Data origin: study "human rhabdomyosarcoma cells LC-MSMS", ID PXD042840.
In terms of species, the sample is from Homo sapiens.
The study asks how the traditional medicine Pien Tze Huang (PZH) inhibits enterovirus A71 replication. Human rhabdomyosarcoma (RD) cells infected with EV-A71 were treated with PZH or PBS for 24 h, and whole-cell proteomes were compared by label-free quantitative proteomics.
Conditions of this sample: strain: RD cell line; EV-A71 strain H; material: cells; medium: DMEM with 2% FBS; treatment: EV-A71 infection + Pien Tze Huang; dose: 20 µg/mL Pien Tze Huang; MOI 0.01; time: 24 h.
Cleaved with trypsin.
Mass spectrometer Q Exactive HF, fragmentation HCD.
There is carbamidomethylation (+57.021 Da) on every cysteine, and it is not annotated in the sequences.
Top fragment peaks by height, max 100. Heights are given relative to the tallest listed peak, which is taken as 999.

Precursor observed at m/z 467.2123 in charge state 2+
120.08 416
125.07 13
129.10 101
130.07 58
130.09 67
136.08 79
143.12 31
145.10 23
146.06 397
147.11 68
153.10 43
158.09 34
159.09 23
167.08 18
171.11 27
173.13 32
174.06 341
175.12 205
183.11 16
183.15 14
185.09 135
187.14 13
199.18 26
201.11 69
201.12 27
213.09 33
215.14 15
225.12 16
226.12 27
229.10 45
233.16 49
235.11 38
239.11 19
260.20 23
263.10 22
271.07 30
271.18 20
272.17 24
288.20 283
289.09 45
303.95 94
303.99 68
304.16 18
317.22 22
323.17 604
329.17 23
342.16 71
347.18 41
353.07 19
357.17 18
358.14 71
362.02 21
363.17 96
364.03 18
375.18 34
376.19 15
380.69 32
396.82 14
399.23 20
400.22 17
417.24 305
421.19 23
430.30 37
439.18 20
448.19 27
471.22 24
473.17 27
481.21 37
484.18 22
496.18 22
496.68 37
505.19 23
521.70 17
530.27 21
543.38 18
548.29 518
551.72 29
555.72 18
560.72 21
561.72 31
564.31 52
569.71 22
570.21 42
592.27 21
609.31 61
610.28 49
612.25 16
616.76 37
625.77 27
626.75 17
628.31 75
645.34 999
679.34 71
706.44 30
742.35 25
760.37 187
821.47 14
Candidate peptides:
* (ac)-MDPMELR (prob. 99%)
Theoretical neutral mass: 932.4096 Da | Explained intensity: 62% | Protein: Sodium-coupled neutral amino acid transporter 4 (SLC38A4, Q969I6) | Species: Homo sapiens | Precursor neutral mass: 932.410 Da | Residues the ladder does not order: none
Matched peaks:
m/z 146.06: a1
m/z 158.09: y1-NH3
m/z 174.06: b1
m/z 175.12: y1
m/z 185.09: internal DP-CO
m/z 201.11: internal PM-CO
m/z 213.09: internal DP
m/z 229.10: internal PM
m/z 271.07: b2-H2O
m/z 271.18: y2-NH3
m/z 288.20: y2
m/z 289.09: b2
m/z 323.17: y5²⁺
m/z 358.14: a3
m/z 380.69: y6²⁺
m/z 399.23: y3-H2O
m/z 400.22: y3-NH3
m/z 417.24: y3
m/z 471.22: internal PMEL
m/z 473.17: internal DPME
m/z 530.27: y4-H2O
m/z 548.29: y4
m/z 628.31: y5-NH3
m/z 645.34: y5
m/z 760.37: y6